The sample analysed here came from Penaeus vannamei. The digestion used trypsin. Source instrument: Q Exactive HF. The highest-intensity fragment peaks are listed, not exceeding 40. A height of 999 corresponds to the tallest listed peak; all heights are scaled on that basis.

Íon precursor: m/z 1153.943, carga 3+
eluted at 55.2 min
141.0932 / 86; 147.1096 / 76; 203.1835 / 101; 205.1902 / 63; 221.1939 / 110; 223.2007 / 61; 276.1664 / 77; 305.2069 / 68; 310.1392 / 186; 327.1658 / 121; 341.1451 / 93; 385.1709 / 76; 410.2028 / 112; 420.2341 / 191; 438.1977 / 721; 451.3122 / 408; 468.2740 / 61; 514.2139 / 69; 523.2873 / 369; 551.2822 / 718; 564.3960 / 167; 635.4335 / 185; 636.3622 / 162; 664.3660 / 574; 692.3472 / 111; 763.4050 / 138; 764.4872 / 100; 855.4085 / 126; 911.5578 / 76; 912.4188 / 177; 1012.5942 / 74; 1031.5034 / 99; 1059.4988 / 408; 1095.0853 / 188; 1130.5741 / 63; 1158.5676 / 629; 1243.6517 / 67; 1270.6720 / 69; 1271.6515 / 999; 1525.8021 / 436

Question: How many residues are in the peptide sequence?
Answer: Residues: 26.

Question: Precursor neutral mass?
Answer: Using (m/z − 1.00728) × 3, the mass is 3458.807 Da.

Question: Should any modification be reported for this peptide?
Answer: Yes - an iTRAQ 8-plex tag on the N-terminus and an iTRAQ 8-plex tag on K26.

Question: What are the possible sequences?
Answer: [iTRAQ8plex]-DTGNYGFVLPPDQIIPTGEETFEALK[iTRAQ8plex], high

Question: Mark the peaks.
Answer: 1271.6515 -> b9, 438.1977 -> PPDQ internal, 551.2822 -> PPDQI internal, 1158.5676 -> b8, 664.3660 -> y9^2+, 1525.8021 -> y11, 1059.4988 -> b7, 451.3122 -> y1, 420.2341 -> b1, 1095.0853 -> y17^2+, 310.1392 -> PPD internal, 635.4335 -> y3, 912.4188 -> b6, 564.3960 -> y2, 763.4050 -> y11^2+, 855.4085 -> b5, 692.3472 -> b4, 764.4872 -> y4, 1031.5034 -> a7, 341.1451 -> PDQ internal, 911.5578 -> y5, 385.1709 -> PTGE internal, 1012.5942 -> y6, 1270.6720 -> y8, 514.2139 -> PTGEE internal, 1243.6517 -> a9, 1130.5741 -> a8

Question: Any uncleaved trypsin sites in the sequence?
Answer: No site was missed.